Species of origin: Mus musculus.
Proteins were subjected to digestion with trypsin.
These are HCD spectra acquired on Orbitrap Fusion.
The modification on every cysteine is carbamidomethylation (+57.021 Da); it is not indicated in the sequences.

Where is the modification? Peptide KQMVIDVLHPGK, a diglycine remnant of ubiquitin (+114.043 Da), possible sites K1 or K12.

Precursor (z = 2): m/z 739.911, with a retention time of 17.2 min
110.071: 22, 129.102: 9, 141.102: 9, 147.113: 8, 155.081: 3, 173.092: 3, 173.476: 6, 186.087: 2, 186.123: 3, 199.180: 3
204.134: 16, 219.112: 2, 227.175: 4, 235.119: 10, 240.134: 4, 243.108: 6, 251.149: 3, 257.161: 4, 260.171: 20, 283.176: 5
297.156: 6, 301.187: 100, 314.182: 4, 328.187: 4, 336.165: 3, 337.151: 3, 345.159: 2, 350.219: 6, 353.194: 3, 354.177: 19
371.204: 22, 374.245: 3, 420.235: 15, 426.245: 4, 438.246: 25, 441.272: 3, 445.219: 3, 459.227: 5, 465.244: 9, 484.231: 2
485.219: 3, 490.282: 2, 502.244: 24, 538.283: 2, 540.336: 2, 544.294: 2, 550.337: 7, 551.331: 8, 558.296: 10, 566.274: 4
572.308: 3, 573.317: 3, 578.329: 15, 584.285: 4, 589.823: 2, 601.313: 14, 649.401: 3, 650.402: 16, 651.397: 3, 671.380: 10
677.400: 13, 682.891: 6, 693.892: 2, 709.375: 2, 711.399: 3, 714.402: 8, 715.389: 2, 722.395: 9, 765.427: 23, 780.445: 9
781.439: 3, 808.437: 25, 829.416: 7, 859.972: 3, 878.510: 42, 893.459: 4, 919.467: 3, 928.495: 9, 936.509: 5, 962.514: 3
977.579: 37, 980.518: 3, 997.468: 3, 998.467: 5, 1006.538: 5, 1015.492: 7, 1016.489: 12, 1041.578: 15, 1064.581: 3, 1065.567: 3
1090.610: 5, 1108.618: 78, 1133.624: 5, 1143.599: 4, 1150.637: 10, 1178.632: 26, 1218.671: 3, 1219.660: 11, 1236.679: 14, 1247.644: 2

With the modification at K1, the peptide reads K[+114.0429]QMVIDVLHPGK. What is seen for y3 at 301.187, y8 at 878.510 and y10 at 1108.618 fits K1 and does not fit K12.

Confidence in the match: 0.99
Identified fragments:
immonium H: 110.07
y1-H2O: 129.10
y1: 147.11
int(PG): 155.08
y2-H2O: 186.12
y2: 204.13
int(HP): 235.12
int(LH): 251.15
y3-H2O: 283.18
y3: 301.19
int(VID): 328.19
int(VLH): 350.22
b2-H2O: 353.19
b2-NH3: 354.18
b2: 371.20
y4-H2O: 420.24
y4: 438.25
int(IDVL): 441.27
int(MVID): 459.23
int(DVLH): 465.24
b3-H2O: 484.23
b3-NH3: 485.22
b3: 502.24
y5: 551.33
a4: 573.32
b4-NH3: 584.29
b9++: 589.82
b4: 601.31
y6: 650.40
b5: 714.40
y7: 765.43
b6: 829.42
y8: 878.51
b7: 928.50
y9: 977.58
b8: 1041.58
y10-H2O: 1090.61
y10: 1108.62
a9: 1150.64
b9: 1178.63
y11-H2O: 1218.67
y11-NH3: 1219.66
y11: 1236.68